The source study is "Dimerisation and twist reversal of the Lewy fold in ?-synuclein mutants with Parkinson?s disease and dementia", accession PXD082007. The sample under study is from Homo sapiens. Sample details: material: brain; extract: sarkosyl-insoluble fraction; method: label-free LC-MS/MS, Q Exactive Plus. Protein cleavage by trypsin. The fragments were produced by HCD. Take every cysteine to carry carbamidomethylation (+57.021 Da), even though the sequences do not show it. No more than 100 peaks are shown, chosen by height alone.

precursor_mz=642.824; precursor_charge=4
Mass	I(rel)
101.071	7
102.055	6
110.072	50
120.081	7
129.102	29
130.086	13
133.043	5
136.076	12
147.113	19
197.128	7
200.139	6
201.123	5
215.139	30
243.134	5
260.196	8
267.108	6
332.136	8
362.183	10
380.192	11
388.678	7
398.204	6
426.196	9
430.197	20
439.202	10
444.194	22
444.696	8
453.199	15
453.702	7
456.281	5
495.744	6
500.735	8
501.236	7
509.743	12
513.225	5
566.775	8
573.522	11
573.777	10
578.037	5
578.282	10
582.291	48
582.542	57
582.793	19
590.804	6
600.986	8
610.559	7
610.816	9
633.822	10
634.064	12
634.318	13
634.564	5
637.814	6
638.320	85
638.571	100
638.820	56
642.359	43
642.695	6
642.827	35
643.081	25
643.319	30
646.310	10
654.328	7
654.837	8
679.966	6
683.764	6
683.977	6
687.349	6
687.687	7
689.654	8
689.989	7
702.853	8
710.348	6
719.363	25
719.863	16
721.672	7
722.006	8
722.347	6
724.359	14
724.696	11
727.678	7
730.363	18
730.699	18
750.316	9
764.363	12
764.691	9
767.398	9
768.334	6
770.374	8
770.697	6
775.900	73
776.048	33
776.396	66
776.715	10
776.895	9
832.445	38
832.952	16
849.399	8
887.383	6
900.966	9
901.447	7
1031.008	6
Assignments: 101.07 [imm(Q)]; 102.06 [a1]; 110.07 [imm(H)]; 129.10 [y1-H2O]; 130.09 [y1-NH3]; 133.04 [imm(C(cam))]; 147.11 [y1]; 215.14 [a2]; 243.13 [b2]; 260.20 [y2]; 267.11 [int. HE]; 362.18 [b3-H2O]; 380.19 [b3]; 444.19 [b7-H2O²⁺]; 444.70 [b7-H2O²⁺ 13C]; 453.20 [b7²⁺]; 453.70 [b7²⁺ 13C]; 500.74 [b8-H2O²⁺]; 501.24 [b8-H2O²⁺ 13C]; 509.74 [b8²⁺]; 582.29 [y9-NH3²⁺]; 582.79 [y9-NH3²⁺ 13C]; 590.80 [y9²⁺]; 600.99 [y14³⁺]; 610.56 [y19⁴⁺]; 638.32 [precursor-H2O⁴⁺]; 638.57 [precursor-NH3⁴⁺]; 638.82 [precursor-NH3⁴⁺ 13C]; 642.83 [precursor⁴⁺]; 643.08 [precursor⁴⁺ 13C]; 654.33 [y15³⁺]; 654.84 [y10²⁺]; 687.35 [y16³⁺]; 687.69 [y16³⁺ 13C]; 689.65 [b16³⁺]; 689.99 [b16³⁺ 13C]; 710.35 [y11-H2O²⁺]; 719.36 [y11²⁺]; 719.86 [y11²⁺ 13C]; 727.68 [b17³⁺]; 730.36 [y17³⁺]; 730.70 [y17³⁺ 13C]; 750.32 [b6-H2O]; 767.40 [y12-NH3²⁺]; 768.33 [b6]; 770.37 [b18³⁺]; 775.90 [y12²⁺]; 776.05 [y18³⁺]; 776.40 [y12²⁺ 13C]; 776.90 [y12²⁺ 13C2]; 832.45 [y13²⁺]; 832.95 [y13²⁺ 13C]; 887.38 [b7-H2O]; 900.97 [y14²⁺]; 901.45 [b14²⁺]
Peptide matches:
* ELHEVCHLLEQERQQHNQLK, probability 99%
Modified residues: only the fixed ones; Molecular formula: C108H174N36O35S; Theoretical neutral mass: 2567.2663 Da; Intensity explained: 69%; Protein: Rab GTPase-binding effector protein 1 (RABEP1, Q15276); Protein positions: 258-277; Residues whose order the peaks leave open: E12-Q14, Q15-H16